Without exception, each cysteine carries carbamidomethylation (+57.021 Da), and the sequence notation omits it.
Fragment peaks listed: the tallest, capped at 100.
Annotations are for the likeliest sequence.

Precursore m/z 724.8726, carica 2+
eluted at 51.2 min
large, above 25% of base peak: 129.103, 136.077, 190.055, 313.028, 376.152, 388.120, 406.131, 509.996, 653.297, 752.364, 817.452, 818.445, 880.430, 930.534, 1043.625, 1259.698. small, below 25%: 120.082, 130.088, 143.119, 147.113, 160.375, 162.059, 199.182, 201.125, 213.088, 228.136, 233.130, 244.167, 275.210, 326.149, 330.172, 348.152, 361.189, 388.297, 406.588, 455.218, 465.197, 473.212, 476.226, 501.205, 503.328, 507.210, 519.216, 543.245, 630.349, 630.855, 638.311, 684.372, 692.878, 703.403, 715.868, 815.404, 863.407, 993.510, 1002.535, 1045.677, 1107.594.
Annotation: b1 = 190.055, y7 = 817.452, y8 = 930.534, b3-H2O = 388.120, b3 = 406.131, y11 = 1259.698, y1-H2O = 129.103, y9 = 1043.625, y2 = 275.210, prec-H2O²⁺ = 715.868, b4 = 519.216, y11²⁺ isotope = 630.855, y6 = 703.403, y11²⁺ = 630.349, y3 = 388.297, int LN = 228.136, b4-H2O = 501.205, y1 = 147.113, prec-CH4SO²⁺ = 692.878, y4 = 503.328, b4-CH4SO = 455.218, a1 = 162.059, y1-NH3 = 130.088
Best candidate: [Acetyl]-M[Oxidation]TDLLNAEDIKK
Confidence in the match: 0.99
Elemental formula: C61H105N15O23S
Cleavages seen: 9 of 11
Organism: Homo sapiens
Observed mass: 1447.731 Da

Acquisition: Species of origin: Homo sapiens. MS2 fragmentation method: HCD.